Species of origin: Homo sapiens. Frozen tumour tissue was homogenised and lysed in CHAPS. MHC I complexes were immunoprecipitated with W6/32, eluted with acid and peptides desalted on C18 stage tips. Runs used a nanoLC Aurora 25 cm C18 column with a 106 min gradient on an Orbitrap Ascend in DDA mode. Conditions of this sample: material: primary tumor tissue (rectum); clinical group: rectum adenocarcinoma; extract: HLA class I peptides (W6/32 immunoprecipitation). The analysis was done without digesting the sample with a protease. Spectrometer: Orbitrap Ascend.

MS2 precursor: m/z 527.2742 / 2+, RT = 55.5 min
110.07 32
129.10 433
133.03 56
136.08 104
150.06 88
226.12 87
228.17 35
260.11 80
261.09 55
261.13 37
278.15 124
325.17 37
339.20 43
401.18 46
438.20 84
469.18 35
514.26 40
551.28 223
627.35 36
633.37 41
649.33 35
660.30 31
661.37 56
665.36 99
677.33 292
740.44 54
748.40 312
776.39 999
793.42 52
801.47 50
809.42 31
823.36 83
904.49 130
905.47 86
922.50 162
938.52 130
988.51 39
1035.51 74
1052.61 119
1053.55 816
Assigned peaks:
y1 150.06
y2 278.15
y7 938.52
b3 401.18
b4 514.26
b5 677.33
b6 776.39
b7 904.49
y2-17 261.13
b5-17 660.30
a5 649.33
a6 748.40
parent 1053.55
Imm-Y 136.08
Peptide call: DERIYVKM (confident)
PTMs: none
Elemental formula: C46H76N12O14S
Monoisotopic mass: 1052.5325 Da
Mass error: +1.3 ppm
Explained intensity: 59%
Bonds covered: 6 of 7
Species: Homo sapiens
Neutral mass: 1052.534 Da
Stretches of unproven order: E2-R3